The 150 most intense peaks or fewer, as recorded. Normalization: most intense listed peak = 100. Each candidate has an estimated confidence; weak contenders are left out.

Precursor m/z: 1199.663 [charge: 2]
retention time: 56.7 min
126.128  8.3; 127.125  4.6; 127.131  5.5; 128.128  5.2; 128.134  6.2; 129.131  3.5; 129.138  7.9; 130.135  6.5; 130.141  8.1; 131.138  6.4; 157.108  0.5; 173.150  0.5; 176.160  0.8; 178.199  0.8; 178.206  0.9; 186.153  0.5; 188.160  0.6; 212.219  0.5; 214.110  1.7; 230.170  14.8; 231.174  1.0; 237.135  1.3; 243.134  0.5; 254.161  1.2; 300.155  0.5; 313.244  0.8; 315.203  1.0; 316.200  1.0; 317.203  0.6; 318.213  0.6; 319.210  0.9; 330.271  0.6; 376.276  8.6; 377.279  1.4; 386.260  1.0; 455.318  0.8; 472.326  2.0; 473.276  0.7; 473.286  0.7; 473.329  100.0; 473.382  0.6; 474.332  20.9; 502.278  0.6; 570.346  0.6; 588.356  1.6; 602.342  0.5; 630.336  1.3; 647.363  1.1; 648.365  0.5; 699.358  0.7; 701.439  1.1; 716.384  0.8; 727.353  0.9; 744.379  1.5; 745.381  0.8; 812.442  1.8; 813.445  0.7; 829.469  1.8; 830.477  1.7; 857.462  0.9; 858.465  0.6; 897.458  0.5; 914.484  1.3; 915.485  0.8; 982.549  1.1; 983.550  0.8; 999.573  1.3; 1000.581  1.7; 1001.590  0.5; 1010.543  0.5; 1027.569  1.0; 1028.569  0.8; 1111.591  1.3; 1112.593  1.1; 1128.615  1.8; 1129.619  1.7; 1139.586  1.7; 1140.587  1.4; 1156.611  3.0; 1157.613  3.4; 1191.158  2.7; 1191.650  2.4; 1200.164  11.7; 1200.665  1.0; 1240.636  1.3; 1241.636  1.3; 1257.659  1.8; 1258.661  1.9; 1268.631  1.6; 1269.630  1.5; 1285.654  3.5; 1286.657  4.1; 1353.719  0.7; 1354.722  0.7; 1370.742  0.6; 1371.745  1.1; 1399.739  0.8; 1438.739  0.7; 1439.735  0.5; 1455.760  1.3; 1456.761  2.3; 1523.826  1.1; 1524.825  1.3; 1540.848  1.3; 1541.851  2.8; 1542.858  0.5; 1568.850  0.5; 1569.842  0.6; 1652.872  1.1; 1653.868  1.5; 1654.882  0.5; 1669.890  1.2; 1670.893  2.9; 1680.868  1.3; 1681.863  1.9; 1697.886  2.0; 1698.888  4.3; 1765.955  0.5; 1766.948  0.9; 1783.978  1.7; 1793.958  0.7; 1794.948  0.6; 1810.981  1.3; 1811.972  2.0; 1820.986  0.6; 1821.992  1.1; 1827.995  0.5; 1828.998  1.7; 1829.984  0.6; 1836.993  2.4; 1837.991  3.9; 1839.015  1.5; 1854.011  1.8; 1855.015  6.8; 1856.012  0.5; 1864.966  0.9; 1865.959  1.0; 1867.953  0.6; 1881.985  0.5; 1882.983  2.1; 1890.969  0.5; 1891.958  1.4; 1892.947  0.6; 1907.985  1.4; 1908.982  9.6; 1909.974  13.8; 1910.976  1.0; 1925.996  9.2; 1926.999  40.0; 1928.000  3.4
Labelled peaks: 473.329 is y2; 474.332 is y2 iso1; 230.170 is tag ion; 1909.974 is b17-NH3 iso1; 1908.982 is b17-NH3; 1925.996 is b17; 376.276 is y1; 126.128 is reporter; 130.141 is reporter; 129.138 is reporter; 130.135 is reporter; 131.138 is reporter; 128.134 is reporter; 127.131 is reporter; 128.128 is reporter; 127.125 is reporter; 1286.657 is b11 iso1; 129.131 is reporter; 1285.654 is b11; 1157.613 is b10 iso1; 1156.611 is b10; 1541.851 is y12; 1191.158 is precursor-NH3++; 1191.650 is precursor-NH3++ iso1; 1697.886 is b15; 1811.972 is b16 iso1; 1258.661 is a11 iso1; 1681.863 is b15-NH3 iso1; 1257.659 is a11; 829.469 is a7; 1128.615 is a10; 830.477 is a7 iso1; 1000.581 is y7; 1129.619 is a10 iso1; 1139.586 is b10-NH3; 588.356 is y3; 1268.631 is b11-NH3; 1269.630 is b11-NH3 iso1; 744.379 is b6; 377.279 is y1 iso1; 1140.587 is b10-NH3 iso1; 1907.985 is b17-H2O; 1524.825 is y12-NH3; 1810.981 is b16; 630.336 is b5; 914.484 is b8; 999.573 is a9; 1540.848 is a14; 1680.868 is b15-NH3; 237.135 is b2-NH3; 1455.760 is b13; 254.161 is b2; 1669.890 is a15; 1371.745 is y10; 701.439 is y4; 1910.976 is b17-NH3 iso2; 231.174 is tag ion iso1; 1027.569 is b9; 727.353 is b6-NH3; 857.462 is b7; 745.381 is b6 iso1; 455.318 is y2-H2O; 915.485 is b8 iso1; 1028.569 is b9 iso1; 716.384 is a6; 1354.722 is y10-NH3; 1438.739 is b13-NH3; 1793.958 is b16-NH3; 1569.842 is b14 iso1; 858.465 is b7 iso1; 502.278 is b4; 570.346 is y3-H2O; 1794.948 is b16-NH3 iso1; 897.458 is b8-NH3; 300.155 is int(GLE); 1542.858 is y12 iso1; 602.342 is a5; 1439.735 is b13-NH3 iso1; 243.134 is int(LE); 1001.590 is y7 iso1; 1568.850 is b14; 1010.543 is b9-NH3
Assignment: RPFTQNLGLEELGIELDPK[TMT6plex]
Certainty: very high
Next best: nothing close
PTMs: a TMT 6/10/11-plex tag on K19; Cleavages seen: 16 of 18; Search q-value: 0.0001; Protein: Dihydrolipoyl dehydrogenase, mitochondrial (Dld, O08749); Taxon: Mus musculus

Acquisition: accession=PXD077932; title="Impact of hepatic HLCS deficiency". The sample was taken from Mus musculus. Sample details: run type: fraction series; material: liver; genotype: Hlcs floxed; time: 24 h fasted; tmt mix: eGFP-injected control and iCre-injected Hlcs liver knockout; fraction: 1. Digested with trypsin. Tandem mass spectra were obtained on Orbitrap Fusion Lumos by means of HCD fragmentation.